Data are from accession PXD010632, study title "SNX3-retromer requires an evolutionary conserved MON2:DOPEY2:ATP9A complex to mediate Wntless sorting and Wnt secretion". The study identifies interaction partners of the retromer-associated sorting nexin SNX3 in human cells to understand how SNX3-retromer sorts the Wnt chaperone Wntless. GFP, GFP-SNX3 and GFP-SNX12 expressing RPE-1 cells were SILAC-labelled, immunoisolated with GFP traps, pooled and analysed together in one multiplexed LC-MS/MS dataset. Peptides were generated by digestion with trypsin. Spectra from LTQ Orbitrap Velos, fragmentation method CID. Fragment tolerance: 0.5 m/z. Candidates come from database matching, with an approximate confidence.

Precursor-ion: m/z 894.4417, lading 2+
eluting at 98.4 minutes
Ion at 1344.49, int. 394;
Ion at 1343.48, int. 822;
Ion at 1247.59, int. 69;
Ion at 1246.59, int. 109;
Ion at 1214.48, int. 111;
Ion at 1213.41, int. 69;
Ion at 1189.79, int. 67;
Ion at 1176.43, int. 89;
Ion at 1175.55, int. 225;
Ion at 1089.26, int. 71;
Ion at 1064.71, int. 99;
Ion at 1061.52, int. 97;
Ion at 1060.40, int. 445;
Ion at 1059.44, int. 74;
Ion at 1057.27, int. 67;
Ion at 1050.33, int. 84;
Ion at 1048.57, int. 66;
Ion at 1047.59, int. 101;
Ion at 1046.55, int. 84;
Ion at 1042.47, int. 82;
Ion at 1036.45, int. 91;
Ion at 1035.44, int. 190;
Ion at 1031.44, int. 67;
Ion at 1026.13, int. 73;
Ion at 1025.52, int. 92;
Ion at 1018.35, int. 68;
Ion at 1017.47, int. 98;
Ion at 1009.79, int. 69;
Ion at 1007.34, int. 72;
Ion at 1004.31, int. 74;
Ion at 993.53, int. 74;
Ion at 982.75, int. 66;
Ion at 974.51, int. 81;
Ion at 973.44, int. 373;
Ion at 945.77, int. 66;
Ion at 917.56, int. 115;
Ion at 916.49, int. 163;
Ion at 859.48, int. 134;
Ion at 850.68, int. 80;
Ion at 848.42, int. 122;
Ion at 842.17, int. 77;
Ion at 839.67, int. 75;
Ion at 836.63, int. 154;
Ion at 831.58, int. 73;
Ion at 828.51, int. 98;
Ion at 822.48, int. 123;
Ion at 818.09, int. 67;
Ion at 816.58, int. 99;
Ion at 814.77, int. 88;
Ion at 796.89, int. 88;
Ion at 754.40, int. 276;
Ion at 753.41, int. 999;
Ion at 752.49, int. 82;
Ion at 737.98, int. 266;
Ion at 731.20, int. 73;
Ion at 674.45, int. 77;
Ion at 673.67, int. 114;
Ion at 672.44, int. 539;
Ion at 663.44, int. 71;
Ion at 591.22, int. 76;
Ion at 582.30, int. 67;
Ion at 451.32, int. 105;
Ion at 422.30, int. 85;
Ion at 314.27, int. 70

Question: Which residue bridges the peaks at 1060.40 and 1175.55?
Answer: Gap: 115.15 | Match: aspartate (D) | Residue mass: 115.03

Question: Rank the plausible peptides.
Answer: LAEMPADSGYPAYLGAR[Label:13C(6)]
Reliability: 99%

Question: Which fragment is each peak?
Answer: 314.27 = b3, 422.30 = y4, 663.44 = y13-18^2, 672.44 = y13^2, 737.98 = y14^2, 753.41 = y7, 754.40 = y7 M+1, 916.49 = y8, 917.56 = y8 M+1, 973.44 = y9, 974.51 = y9 M+1, 1007.34 = a10, 1017.47 = b10-18, 1018.35 = b10-18 M+1, 1035.44 = b10, 1036.45 = b10 M+1, 1042.47 = y10-18, 1060.40 = y10, 1061.52 = y10 M+1, 1175.55 = y11, 1176.43 = y11 M+1, 1246.59 = y12, 1247.59 = y12 M+1, 1343.48 = y13, 1344.49 = y13 M+1

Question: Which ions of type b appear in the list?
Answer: b3 and b10.

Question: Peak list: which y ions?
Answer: y4, y7, y8, y9, y10, y11, y12, y13 and y14.

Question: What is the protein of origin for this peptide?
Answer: V-type proton ATPase catalytic subunit A (ATP6V1A, P38606), residues 365 to 381.